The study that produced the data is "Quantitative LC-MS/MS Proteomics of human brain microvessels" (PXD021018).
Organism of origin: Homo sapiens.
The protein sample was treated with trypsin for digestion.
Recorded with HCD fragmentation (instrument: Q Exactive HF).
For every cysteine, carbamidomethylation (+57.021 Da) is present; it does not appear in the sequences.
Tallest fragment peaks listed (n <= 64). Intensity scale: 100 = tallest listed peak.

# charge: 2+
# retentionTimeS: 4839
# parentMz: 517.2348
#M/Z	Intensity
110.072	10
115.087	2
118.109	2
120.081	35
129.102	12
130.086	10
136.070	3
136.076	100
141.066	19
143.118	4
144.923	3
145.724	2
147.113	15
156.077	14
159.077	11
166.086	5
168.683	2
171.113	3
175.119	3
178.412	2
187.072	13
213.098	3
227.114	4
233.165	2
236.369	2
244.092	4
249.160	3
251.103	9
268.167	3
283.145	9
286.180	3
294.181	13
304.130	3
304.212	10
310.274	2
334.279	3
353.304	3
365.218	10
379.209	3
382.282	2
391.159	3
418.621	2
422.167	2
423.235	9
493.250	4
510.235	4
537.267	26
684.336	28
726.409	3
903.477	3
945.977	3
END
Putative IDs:
* ADYFGDAFK | 0.99
PTMs: none
Explained intensity: 62%
Backbone bonds with an ion: 6 of 8
Protein: Programmed cell death 6-interacting protein (PDCD6IP, Q8WUM4)
Location: 221-229
Measured neutral mass: 1032.455 Da
Peaks accounted for:
- 120.081: imm. F
- 129.102: y1-18
- 130.086: y1-17
- 136.076: imm. Y
- 147.113: y1
- 159.077: a2
- 187.072: b2
- 244.092: GDA internal
- 294.181: y2
- 365.218: y3
- 391.159: FGDA internal
- 537.267: y5
- 684.336: y6